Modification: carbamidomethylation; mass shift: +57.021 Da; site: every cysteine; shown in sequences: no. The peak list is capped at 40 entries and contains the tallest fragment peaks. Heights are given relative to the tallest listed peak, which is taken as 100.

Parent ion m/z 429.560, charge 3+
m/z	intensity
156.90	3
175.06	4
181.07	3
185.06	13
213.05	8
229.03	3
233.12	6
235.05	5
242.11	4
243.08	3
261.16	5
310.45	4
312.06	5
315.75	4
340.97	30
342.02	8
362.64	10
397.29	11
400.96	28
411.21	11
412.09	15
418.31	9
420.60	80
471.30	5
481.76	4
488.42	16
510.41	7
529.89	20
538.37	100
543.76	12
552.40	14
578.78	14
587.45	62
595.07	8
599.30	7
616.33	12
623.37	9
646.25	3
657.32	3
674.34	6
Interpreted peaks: nothing assigned
Peptide call: unidentified
Observed mass: 1285.658 Da

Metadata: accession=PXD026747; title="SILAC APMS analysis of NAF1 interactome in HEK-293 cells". The material is from Homo sapiens. Sample conditions: strain: Flp-In T-REx 293; material: cells; time: 3 h induction. Digested with trypsin. Data acquired on LTQ Orbitrap Elite. Fragment tolerance: 0.5 m/z.